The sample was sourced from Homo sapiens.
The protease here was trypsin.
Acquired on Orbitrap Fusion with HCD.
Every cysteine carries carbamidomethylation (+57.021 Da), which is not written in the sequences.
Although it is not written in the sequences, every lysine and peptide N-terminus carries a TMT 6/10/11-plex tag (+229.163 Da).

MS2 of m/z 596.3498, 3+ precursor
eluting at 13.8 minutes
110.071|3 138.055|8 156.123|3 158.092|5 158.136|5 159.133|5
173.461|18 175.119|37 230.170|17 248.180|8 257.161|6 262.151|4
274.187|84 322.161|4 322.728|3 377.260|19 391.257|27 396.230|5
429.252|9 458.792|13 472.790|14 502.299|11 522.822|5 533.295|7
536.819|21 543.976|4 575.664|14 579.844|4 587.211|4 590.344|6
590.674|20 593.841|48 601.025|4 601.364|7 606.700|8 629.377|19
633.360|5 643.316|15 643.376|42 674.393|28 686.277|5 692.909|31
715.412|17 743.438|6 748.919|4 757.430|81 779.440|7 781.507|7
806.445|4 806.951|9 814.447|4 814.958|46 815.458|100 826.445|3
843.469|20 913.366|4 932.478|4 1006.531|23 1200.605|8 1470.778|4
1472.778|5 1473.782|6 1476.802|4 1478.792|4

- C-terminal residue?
  Arginine, written R.

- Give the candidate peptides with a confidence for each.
  #1 KGHYQNVVEVR	99%

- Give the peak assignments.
  - H immonium, 110.071
- y(1)-17, 158.092
- y(1), 175.119
- cleaved tag, 230.170
- y(2)-17, 257.161
- y(2), 274.187
- b(2)(2+), 322.728
- b(3)(2+), 391.257
- b(4)(2+), 472.790
- y(4), 502.299
- b(5)(2+), 536.819
- p-18(3+), 590.344
- p-17(3+), 590.674
- b(6)(2+), 593.841
- y(5), 601.364
- b(7)(2+), 643.376
- b(8)(2+), 692.909
- y(6), 715.412
- b(9)-17(2+), 748.919
- b(9)(2+), 757.430
- b(3), 781.507
- y(7)-17, 826.445
- y(7), 843.469
- y(8), 1006.531
- y(10), 1200.605

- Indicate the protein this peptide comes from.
  Semenogelin-1 (SEMG1, P04279), residues 217 to 227.

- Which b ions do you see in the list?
  b2, b3, b4, b5, b6, b7, b8 and b9.

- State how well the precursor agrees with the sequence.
  The m/z should be 596.3491 in theory, so the error is +1.1 ppm.